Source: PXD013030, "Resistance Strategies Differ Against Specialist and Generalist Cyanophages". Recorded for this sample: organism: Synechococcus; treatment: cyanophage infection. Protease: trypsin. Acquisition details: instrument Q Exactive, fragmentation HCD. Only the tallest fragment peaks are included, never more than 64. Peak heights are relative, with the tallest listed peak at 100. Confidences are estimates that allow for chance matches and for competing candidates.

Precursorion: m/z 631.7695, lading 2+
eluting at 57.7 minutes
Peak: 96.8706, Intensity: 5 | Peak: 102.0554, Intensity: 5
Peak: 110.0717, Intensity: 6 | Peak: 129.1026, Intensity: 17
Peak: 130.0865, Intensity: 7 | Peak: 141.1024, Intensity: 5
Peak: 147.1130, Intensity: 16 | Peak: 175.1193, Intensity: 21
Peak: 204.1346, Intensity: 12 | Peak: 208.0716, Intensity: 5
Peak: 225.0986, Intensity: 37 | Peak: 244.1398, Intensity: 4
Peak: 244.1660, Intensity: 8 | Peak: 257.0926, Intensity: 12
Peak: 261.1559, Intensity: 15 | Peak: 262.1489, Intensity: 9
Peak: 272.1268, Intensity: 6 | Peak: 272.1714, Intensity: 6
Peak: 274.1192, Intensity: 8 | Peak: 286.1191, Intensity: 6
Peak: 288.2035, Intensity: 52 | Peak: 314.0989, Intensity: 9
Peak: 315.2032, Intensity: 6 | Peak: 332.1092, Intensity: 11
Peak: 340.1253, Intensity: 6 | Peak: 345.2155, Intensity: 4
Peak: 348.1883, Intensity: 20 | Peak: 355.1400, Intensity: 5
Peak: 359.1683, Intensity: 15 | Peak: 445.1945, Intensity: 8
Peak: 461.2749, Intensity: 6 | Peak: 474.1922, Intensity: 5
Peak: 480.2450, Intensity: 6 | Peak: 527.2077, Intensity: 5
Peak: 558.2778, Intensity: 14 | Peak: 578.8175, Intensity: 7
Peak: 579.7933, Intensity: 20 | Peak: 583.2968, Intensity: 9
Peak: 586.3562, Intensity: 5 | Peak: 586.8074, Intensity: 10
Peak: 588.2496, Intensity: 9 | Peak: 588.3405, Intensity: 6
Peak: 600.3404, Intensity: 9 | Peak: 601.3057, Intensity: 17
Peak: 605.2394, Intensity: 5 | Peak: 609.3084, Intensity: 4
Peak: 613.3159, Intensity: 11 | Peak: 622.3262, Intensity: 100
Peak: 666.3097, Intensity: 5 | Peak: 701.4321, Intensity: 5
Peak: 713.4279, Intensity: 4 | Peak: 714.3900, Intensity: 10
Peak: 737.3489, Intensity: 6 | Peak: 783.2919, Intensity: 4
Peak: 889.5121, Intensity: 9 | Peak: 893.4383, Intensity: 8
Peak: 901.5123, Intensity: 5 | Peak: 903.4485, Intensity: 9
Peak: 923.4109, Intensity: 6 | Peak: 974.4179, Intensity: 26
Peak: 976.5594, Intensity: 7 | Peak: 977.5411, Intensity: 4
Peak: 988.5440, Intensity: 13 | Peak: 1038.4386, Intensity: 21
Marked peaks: y1 = 147.1130, y4 = 480.2450, y6 = 666.3097, y7 = 737.3489, y9 = 923.4109, y10 = 1038.4386, y11 2+ = 588.2496, b2 = 225.0986, b3 = 340.1253, b8 = 783.2919, y1-H2O = 129.1026, y1-NH3 = 130.0865, imm(E) = 102.0554, imm(H) = 110.0717
Likeliest peptide: SHDDAAGEAFDK
P(correct): 99%
Mods: none
Formula: C52H75N15O22
Precursor mass error: +2.6 ppm
Matched intensity: 20%
Measured neutral mass: 1261.524 Da